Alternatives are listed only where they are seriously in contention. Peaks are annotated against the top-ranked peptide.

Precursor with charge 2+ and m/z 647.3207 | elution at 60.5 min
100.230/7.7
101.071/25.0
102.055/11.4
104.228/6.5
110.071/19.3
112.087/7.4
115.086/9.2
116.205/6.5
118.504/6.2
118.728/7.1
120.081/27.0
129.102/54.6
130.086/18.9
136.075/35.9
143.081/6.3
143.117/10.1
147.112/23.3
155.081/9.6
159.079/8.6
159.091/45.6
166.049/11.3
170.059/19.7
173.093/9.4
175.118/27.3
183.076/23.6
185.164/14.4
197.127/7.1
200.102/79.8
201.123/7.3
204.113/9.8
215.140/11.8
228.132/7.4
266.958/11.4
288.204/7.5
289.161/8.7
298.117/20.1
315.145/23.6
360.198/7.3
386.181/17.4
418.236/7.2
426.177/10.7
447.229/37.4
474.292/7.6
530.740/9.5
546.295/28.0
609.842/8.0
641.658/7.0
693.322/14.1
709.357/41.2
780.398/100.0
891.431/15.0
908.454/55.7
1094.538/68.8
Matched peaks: 780.398 y7, 200.102 b2, 1094.538 y9, 908.454 y8, 159.091 immonium W, 709.357 y6, 447.229 y4, 136.075 immonium Y, 546.295 y5, 175.118 y1, 101.071 immonium Q, 183.076 b2-NH3, 315.145 internal QW, 386.181 b3, 891.431 y8-NH3, 289.161 y2, 112.087 immonium R-NH3, 360.198 y3
Peptide: AQWQAYVSANR - 99%
Molecular formula: C57H84N18O17 | Calculated mass: 1292.6262 Da | Share of listed intensity explained: 60% | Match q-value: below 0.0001 | Protein: alpha,alpha-trehalose-phosphate synthase (UDP-forming) (AXG93_2852s1030, A0A176WKJ3) | Observed mass: 1292.627 Da | Order not fixed by the main ion series: A1-Q2

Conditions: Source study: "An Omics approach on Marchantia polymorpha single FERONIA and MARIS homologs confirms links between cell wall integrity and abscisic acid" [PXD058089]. Sample source (organism): Marchantia polymorpha. Sample details: run type: fraction series; material: thallus with rhizoids; pooled conditions: Tak-1, Tak-2, Mpfer-1, Mpmri-1; extract: strong cation exchange fractionation; fraction: SCX fraction 8. Enzyme used for proteolysis: trypsin. Spectra were recorded on Q Exactive Plus using HCD fragmentation.